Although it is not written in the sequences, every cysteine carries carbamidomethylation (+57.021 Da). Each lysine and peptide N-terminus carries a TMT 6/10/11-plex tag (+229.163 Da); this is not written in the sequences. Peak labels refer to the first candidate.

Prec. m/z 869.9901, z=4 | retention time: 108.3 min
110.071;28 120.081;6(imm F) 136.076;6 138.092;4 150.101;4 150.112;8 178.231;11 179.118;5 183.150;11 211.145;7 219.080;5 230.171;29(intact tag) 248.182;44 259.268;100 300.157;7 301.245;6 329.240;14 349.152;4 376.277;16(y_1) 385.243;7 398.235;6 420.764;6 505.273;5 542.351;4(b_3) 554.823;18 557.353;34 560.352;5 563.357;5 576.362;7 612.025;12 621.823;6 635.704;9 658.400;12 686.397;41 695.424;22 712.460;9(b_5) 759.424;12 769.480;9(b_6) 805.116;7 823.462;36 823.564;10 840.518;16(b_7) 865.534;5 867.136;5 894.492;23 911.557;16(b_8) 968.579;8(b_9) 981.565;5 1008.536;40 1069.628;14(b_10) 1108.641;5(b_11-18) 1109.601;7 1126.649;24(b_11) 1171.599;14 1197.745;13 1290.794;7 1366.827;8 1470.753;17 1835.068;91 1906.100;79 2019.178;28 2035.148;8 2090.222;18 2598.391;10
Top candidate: ALQGIGAAGTGPIAM[Oxidation]ALTGDLFKGAQESK - 0.90
PTMs: oxidation on M15
Chemical formula: C145[13C]12H261N36[15N]3O46S
Precursor mass error: -0.1 ppm
Bonds covered: 9 of 28
Organism: Bacillus subtilis
Measured neutral mass: 3475.931 Da
Stretches of unproven order: A1-Q3, G4-I5, P12-S28

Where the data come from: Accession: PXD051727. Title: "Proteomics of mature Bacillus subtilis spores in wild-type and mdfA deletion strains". Origin (species): Bacillus subtilis PY79. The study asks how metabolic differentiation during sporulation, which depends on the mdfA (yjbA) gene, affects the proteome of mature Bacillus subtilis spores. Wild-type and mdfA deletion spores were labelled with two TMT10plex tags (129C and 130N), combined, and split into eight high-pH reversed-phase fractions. Conditions of this sample: strain: PY79; material: mature spores; extract: high pH reversed-phase peptide fraction; fraction: 7. Protein digestion was performed with trypsin. The peptides were measured on Orbitrap Fusion.